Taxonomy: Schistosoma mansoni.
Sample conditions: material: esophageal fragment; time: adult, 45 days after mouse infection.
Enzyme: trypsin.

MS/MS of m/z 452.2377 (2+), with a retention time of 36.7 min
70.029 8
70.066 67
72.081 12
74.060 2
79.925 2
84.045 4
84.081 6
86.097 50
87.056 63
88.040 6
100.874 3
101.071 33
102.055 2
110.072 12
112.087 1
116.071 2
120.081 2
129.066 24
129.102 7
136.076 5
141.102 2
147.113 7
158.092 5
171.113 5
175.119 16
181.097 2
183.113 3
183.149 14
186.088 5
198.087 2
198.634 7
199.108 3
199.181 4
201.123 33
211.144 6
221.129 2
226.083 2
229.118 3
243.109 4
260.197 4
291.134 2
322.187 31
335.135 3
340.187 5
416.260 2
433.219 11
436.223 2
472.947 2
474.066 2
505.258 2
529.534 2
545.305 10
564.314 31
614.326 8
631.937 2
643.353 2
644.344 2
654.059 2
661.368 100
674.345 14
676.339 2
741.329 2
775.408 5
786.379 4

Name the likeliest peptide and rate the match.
{"GANPIEFR": 0.99}

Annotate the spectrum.
Imm-P (70.066); Imm-E-H2O (84.045); Imm-L/I (86.097); Imm-N (87.056); a2+ (101.071); Imm-E (102.055); Imm-R-NH3 (112.087); Imm-F (120.081); b2+ (129.066); y1-NH3+ (158.092); y1+ (175.119); PI-CO internal (183.149); AN internal (186.088); PI internal (211.144); b3-NH3+ (226.083); b3+ (243.109); y2+ (322.187); PIE internal (340.187); y3-H2O+ (433.219); b5-NH3+ (436.223); y4+ (564.314); y5-H2O+ (643.353); y5-NH3+ (644.344); y5+ (661.368); y6+ (775.408)

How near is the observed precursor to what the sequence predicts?
theoretical_mz=452.2378; error=-0.2 ppm.

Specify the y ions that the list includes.
y1, y2, y4, y5 and y6.

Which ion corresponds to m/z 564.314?
Assignment for m/z 564.314: y4+, i.e. the last 4 residues (IEFR), charge 1+.

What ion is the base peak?
Ion: y5+. m/z: 661.368. Corresponds to the last 5 residues (PIEFR), charge 1+.